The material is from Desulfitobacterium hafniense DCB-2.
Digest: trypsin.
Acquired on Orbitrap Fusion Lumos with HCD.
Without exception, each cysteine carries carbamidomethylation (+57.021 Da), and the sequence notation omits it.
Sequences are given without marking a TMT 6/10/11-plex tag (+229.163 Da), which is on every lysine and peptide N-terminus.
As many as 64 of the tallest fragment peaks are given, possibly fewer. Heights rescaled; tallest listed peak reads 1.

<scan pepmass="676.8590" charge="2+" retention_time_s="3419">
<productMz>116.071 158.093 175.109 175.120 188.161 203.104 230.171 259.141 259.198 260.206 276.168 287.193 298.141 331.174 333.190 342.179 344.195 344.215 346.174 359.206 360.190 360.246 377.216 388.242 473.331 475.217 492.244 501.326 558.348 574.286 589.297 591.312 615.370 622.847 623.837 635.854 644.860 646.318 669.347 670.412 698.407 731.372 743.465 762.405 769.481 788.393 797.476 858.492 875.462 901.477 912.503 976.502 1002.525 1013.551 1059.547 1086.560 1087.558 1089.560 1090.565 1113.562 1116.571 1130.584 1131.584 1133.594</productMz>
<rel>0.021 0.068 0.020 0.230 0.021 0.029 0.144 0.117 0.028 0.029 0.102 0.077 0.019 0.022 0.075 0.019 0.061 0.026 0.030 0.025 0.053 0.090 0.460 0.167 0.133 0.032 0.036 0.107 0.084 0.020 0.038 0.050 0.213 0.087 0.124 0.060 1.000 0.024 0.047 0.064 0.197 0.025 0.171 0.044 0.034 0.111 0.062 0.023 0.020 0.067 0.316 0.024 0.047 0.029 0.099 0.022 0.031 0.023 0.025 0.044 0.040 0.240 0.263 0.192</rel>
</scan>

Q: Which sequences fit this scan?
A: GTIGGM[Oxidation]VDTTR
Reliability: 99%
Alternatives: n/a

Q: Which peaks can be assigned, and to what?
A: {"y1-NH3": 158.09, "y1": 175.12, "tag ion": 230.17, "y2-NH3": 259.14, "a1": 259.20, "y2": 276.17, "b1": 287.19, "y3-H2O": 359.21, "y3-NH3": 360.19, "a2": 360.25, "y3": 377.22, "b2": 388.24, "a3": 473.33, "y4-NH3": 475.22, "y4": 492.24, "b3": 501.33, "b4": 558.35, "y5-NH3": 574.29, "y5": 591.31, "b5": 615.37, "prec-CH4SO^2": 644.86, "b6-CH4SO": 698.41, "y7-CH4SO": 731.37, "b6": 762.41, "y8-CH4SO": 788.39, "b7-CH4SO": 797.48, "y9-CH4SO": 901.48, "b8-CH4SO": 912.50, "b8": 976.50, "y10-CH4SO": 1002.53, "b9-CH4SO": 1013.55, "b9-H2O": 1059.55}